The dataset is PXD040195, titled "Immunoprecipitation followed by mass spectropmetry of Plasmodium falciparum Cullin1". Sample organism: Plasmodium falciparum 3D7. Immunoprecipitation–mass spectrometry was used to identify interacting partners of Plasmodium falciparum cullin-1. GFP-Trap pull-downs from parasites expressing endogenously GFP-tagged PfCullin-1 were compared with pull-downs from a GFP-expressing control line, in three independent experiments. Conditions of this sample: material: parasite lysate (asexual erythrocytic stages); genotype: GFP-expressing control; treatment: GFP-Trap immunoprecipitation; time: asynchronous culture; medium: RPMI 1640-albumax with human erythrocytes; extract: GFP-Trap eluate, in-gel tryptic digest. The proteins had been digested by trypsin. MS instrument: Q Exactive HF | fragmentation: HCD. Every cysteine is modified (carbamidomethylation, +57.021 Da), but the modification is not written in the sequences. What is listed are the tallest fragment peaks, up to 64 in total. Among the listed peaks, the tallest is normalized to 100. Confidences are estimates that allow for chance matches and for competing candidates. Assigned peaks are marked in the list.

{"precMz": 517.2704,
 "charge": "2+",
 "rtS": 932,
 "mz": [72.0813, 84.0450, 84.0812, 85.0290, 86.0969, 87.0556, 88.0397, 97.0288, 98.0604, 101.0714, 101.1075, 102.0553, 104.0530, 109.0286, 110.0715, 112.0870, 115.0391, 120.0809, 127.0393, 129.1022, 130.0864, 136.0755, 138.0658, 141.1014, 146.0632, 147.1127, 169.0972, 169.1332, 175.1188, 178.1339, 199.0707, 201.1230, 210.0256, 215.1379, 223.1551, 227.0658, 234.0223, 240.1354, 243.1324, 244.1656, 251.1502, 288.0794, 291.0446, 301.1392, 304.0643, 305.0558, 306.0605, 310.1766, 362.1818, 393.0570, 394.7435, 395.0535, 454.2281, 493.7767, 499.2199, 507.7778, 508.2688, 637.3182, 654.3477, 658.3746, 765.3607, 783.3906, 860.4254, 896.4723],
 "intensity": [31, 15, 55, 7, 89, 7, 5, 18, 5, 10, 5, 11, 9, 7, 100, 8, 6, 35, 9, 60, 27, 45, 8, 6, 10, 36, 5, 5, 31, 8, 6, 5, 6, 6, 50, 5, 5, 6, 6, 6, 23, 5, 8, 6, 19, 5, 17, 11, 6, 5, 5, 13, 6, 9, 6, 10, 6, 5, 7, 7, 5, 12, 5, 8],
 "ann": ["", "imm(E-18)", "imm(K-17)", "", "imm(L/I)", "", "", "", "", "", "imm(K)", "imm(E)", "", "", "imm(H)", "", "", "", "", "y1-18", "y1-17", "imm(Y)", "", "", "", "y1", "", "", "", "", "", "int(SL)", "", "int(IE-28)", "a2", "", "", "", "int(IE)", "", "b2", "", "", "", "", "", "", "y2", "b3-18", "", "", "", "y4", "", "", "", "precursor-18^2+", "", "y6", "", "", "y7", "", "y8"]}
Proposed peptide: HIESLGSYK, almost certain, 99%
Mods: none
Chemical formula: C46H72N12O15
Mass error: +2.2 ppm
Backbone bonds with an ion: 6 of 8
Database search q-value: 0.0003
Order not fixed by the main ion series: S4-L5, G6-S7